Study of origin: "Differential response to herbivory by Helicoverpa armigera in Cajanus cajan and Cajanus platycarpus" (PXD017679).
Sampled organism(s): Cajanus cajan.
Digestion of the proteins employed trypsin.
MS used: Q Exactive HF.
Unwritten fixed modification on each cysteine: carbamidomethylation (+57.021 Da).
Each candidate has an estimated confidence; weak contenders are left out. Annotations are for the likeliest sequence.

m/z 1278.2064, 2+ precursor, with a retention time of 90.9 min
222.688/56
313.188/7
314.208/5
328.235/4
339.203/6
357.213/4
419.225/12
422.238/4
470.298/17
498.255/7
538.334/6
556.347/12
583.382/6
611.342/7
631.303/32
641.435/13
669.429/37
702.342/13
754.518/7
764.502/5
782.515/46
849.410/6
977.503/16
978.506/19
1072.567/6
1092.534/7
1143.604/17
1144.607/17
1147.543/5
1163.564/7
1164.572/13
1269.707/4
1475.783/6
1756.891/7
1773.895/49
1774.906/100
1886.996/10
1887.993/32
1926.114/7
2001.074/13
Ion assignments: 419.225 -> y4 | 631.303 -> y6 | 702.342 -> y7 | 849.410 -> y8 | 977.503 -> y9 | 1092.534 -> y10 | 1163.564 -> y11 | 1773.895 -> y17 | 1886.996 -> y18 | 556.347 -> b6 | 669.429 -> b7 | 782.515 -> b8 | 1756.891 -> y17-NH3 | 339.203 -> b4-NH3 | 538.334 -> b6-H2O | 764.502 -> b8-H2O | 641.435 -> a7 | 754.518 -> a8 | 1269.707 -> p-NH3++ | 314.208 -> SLL internal | 357.213 -> GVSL internal | 498.255 -> PSDVV internal | 611.342 -> PSDVVI internal | 978.506 -> y9 13C | 1774.906 -> y17 13C
Top hit: AKGVSLLLPSDVVIADKFAPDANSK (0.90)
Monoisotopic mass: 2554.4007 Da | Intensity explained: 67% | Backbone bonds with an ion: 10 of 24 | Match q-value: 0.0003 | Taxon: Cajanus cajan | Observed mass: 2554.398 Da | Order not shown by the fragments: A1-L6, P9-I14, P20-D21, A22-K25